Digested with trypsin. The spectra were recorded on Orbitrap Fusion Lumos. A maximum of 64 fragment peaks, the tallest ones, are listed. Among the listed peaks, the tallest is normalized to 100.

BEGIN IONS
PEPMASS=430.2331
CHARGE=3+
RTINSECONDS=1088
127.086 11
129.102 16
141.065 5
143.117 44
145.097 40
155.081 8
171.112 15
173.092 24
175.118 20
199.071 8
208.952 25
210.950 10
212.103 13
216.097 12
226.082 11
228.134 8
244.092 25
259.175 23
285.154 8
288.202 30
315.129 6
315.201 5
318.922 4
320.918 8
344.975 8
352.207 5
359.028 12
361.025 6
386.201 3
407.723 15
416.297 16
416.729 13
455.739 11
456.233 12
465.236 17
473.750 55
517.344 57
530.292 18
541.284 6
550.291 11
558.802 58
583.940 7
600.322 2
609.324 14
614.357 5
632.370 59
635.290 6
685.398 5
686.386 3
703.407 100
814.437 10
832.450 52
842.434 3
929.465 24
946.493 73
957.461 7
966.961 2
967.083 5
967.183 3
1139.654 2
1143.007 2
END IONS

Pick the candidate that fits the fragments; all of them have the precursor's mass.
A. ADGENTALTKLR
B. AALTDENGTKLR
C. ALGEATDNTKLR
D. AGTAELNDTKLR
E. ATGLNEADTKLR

E, sequence ATGLNEADTKLR.

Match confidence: almost certain
Assigned peaks:
143.117  int. GL-CO
145.097  a2
155.081  b2-H2O
171.112  int. GL
173.092  b2
175.118  y1
212.103  b3-H2O
216.097  int. NE-CO
226.082  int. NE-H2O
228.134  int. LN
244.092  int. NE
259.175  y4++
285.154  int. GLN
288.202  y2
315.129  int. NEA
352.207  y6++
386.201  int. TGLN
407.723  y7-H2O++
416.297  y3
416.729  y7++
465.236  y8-NH3++
473.750  y8++
517.344  y4
530.292  y9++
550.291  y10-NH3++
558.802  y10++
600.322  y11-H2O++
609.324  y11++
614.357  y5-H2O
632.370  y5
685.398  y6-H2O
686.386  y6-NH3
703.407  y6
814.437  y7-H2O
832.450  y7
929.465  y8-NH3
946.493  y8